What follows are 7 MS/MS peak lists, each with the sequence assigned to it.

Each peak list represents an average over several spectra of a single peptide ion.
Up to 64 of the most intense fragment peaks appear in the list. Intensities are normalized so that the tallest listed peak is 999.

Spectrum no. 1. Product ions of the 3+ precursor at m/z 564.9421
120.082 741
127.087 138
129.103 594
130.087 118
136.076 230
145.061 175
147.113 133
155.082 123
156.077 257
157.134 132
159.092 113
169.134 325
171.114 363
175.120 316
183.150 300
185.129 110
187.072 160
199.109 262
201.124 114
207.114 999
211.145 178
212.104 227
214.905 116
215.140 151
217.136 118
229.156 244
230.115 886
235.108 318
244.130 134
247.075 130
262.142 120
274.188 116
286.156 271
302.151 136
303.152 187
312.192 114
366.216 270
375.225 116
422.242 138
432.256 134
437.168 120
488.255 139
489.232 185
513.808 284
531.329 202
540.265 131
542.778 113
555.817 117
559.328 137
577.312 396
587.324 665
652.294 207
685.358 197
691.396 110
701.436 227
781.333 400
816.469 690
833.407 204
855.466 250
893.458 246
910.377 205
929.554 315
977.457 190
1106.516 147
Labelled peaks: 175.120: y1; 274.188: y2; 488.255: b4; 559.328: a5; 587.324: b5; 781.333: y4; 910.377: y5
Assignment: KLDMVPVEC[Glutathione]VVR
Chance of being right: 0.90
Chemical formula: C70H121N19O23S3; Organism: Escherichia coli

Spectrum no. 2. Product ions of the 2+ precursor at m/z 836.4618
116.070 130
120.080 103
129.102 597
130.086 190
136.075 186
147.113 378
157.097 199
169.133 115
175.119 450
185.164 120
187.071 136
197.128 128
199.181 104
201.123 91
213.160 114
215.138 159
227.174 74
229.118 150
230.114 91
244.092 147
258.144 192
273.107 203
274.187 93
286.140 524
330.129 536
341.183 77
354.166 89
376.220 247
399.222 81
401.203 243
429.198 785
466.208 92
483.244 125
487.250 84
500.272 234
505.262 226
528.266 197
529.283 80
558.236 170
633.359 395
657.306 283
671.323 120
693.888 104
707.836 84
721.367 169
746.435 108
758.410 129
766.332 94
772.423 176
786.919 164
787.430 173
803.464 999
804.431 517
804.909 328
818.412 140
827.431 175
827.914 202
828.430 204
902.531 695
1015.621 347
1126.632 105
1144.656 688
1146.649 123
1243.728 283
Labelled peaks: 129.102: a2; 130.086: y1-NH3; 147.113: y1; 157.097: b2; 185.164: internal IV-CO; 187.071: internal GE; 201.123: internal VE-CO; 213.160: internal IV; 229.118: internal VE; 230.114: internal TQ; 258.144: a3; 273.107: internal EE[Methyl]; 286.140: b3; 330.129: internal GEE[Methyl]; 376.220: y3; 399.222: internal EIVG; 401.203: a4; 429.198: b4; 487.250: y4-H2O; 500.272: a5; 505.262: y4; 528.266: b5; 633.359: y5; 657.306: b6; 693.888: y12++; 746.435: y6; 758.410: y13++; 786.919: y14++; 787.430: y14++ isotope; 803.464: y7; 902.531: y8; 1015.621: y9; 1126.632: y10-H2O; 1144.656: y10; 1243.728: y11
Assignment: VGEE[Methyl]VEIVGIKETQK
Chance of being right: 0.99
Chemical formula: C73H126N18O26

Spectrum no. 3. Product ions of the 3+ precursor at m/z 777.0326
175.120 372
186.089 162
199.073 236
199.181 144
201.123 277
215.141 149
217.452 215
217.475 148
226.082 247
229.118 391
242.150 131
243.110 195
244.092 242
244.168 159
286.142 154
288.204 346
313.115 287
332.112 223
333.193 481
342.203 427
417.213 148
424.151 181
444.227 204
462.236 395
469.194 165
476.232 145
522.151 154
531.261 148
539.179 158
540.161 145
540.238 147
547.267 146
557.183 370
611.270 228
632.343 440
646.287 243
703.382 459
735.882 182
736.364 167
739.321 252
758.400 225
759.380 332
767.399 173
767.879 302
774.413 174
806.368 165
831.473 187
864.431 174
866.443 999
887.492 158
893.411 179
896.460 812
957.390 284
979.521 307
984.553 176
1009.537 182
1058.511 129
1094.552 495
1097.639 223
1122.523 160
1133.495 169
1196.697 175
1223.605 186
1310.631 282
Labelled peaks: 175.120: y1; 201.123: a2; 229.118: b2; 342.203: b3; 469.194: y3; 476.232: y4-CH4SO; 540.238: y4; 547.267: y5-CH4SO; 611.270: y5; 739.321: y6; 758.400: b7; 806.368: y7-CH4SO; 893.411: y8-CH4SO; 957.390: y8; 1122.523: y10-CH4SO
Assignment: IDLLTDSGTGAVTQSMQAAM[Oxidation]M[Oxidation]R
Chance of being right: 0.90
Chemical formula: C93H161N27O36S3; Organism: Escherichia coli

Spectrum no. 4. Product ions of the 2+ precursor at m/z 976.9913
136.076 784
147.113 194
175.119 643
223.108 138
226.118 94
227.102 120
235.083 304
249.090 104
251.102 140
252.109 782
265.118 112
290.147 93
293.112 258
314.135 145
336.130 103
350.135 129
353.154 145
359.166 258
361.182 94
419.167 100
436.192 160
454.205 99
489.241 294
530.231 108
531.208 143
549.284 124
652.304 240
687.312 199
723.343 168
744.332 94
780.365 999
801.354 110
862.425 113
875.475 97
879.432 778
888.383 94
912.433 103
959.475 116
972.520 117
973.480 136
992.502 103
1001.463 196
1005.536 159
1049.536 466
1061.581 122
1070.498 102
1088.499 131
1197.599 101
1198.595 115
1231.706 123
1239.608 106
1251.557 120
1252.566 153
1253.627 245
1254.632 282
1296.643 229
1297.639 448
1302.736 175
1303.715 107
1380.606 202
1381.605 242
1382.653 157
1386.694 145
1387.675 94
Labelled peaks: 136.076: imm Y; 147.113: y1; 235.083: b2-NH3; 252.109: b2; 336.130: b3-NH3; 353.154: b3; 436.192: b4-H2O; 454.205: b4; 549.284: b5-H2O; 1239.608: y10; 1386.694: y11; 1387.675: y11 isotope
Assignment: NHTTIFSE[Oxidation]WYALDLVK
Chance of being right: 0.90
Chemical formula: C91H133N21O27; Organism: Escherichia coli

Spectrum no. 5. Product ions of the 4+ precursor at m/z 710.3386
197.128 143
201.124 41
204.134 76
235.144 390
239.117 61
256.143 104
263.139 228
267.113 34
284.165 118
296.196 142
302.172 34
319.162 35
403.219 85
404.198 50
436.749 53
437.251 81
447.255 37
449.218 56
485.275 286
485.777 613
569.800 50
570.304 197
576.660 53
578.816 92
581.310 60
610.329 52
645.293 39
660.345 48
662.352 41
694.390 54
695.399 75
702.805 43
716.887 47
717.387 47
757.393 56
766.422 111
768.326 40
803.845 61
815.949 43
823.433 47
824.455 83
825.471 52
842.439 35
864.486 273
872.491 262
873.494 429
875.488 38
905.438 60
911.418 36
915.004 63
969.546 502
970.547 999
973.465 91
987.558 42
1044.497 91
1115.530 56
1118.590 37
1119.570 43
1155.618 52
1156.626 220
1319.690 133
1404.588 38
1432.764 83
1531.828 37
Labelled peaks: 204.134: y2; 319.162: y3; 447.255: y4; 610.329: y5; 645.293: y11++; 702.805: y12++; 757.393: y6; 768.326: y13++; 803.845: y14++; 905.438: b9; 973.465: y8; 1044.497: y9; 1115.530: y10; 1119.570: b11; 1404.588: y12
Assignment: AAGYELGKDITLAMDC[Propionamide]AASEFYKDGK
Chance of being right: 0.90
Chemical formula: C124H192N30O42S2; Organism: Escherichia coli

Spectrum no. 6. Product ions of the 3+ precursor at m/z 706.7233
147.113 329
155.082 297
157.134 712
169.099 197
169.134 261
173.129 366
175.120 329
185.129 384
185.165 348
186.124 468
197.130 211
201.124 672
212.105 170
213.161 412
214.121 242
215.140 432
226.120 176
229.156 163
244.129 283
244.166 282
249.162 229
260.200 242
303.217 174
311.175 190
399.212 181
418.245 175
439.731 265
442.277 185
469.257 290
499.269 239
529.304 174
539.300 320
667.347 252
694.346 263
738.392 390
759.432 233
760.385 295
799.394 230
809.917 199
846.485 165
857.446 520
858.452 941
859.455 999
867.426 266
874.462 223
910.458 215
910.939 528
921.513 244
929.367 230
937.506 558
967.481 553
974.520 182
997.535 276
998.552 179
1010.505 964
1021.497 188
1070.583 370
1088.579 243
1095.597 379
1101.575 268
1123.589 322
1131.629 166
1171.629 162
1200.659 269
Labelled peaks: 147.113: y1; 249.162: a2; 303.217: y2; 418.245: y3; 759.432: y6; 921.513: y16++; 1131.629: b10
Assignment: LYSELRAQGIEVLLDDRK
Chance of being right: 0.90
Chemical formula: C93H156N26O30; Organism: Escherichia coli

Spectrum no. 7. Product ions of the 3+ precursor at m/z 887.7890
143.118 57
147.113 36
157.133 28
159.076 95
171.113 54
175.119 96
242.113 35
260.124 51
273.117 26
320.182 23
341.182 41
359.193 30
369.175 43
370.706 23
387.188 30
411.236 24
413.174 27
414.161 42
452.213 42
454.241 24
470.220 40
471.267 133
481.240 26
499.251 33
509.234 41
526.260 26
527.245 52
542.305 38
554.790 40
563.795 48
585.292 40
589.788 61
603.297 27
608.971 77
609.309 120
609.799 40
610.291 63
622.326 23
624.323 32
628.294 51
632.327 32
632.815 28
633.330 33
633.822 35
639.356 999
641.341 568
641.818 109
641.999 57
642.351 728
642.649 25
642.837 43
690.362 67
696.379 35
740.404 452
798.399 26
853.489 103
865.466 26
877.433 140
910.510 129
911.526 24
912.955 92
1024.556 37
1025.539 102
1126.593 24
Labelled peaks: 143.118: internal GL-CO; 159.076: internal SA; 171.113: internal GL; 175.119: y1; 242.113: internal SAT-H2O; 260.124: internal SAT; 273.117: internal TNG; 320.182: y6++; 370.706: y7++; 454.241: y4-NH3; 471.267: y4; 542.305: y5; 554.790: y11-NH3++; 622.326: y6-NH3; 633.330: y13-H2O++; 633.822: y13-NH3++; 639.356: y6; 740.404: y7; 853.489: y8; 910.510: y9; 911.526: y17++; 1024.556: y10
Assignment: M[Oxidation]AYQSQDIIRRSATNGLTPAPQAR
Chance of being right: 0.90
Chemical formula: C111H185N37O37S; Organism: Escherichia coli

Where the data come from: Organism(s): Escherichia coli. The technique used to fragment the peptides was HCD.